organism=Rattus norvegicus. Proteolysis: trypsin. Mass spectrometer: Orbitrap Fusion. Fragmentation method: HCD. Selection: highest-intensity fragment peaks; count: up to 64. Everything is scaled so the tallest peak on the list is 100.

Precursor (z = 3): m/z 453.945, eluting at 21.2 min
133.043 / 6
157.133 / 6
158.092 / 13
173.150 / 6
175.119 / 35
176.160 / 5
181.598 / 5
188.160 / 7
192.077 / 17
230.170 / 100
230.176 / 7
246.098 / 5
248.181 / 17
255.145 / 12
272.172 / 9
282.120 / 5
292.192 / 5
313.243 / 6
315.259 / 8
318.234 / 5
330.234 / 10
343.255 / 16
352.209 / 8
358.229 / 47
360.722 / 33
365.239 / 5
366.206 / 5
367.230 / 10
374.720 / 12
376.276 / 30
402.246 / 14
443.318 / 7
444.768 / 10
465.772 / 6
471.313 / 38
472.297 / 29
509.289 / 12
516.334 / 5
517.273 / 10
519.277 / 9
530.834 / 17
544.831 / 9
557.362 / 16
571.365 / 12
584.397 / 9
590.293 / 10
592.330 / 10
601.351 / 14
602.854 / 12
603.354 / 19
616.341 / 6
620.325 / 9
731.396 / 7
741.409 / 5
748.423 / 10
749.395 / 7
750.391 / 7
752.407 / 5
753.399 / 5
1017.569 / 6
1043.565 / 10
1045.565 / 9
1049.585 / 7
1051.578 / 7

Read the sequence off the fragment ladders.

The 3+ precursor at m/z 453.945 corresponds to a neutral mass of 1358.813 Da.

We read the y series from the C-terminus, starting from water plus a proton (19.018):
y1 175.119: +156.101 = R
y2 272.172: +97.053 = P
y ion 1017.569: +745.397 = a gap (residues unknown)
End of the y ladder to MH+: 342.25 = L/I with the terminal +229.16

b ladder as read from the N-terminus, with a proton (1.007) as the base:
b1 343.255: +342.248 = L/I with the terminal +229.16
b2 472.297: +129.042 = E
b3 571.365: +99.068 = V
b4 731.396: +160.031 = C(+57.02)
What remains between the final b ion and the whole peptide (MH+, less water)? 610.41 = a gap (residues unknown)

Across the two ladders, b 731.396 to the complement of y 272.172: 357.26 = K(+229.16)

It matches [TMT6plex]-IEVC[Carbamidomethyl]K[TMT6plex]PR, which is 1358.811 Da by calculation. These steps cannot tell L from I.

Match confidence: 99%
Annotated peaks: 230.170 intact tag | 175.119 y1 | 472.297 b2 | 343.255 b1 | 158.092 y1-NH3 | 571.365 b3 | 255.145 y2-NH3 | 509.289 y6(2+) | 444.768 y5(2+) | 272.172 y2 | 544.831 b5(2+) | 315.259 a1 | 731.396 b4 | 1017.569 y6 | 133.043 immonium C(cam)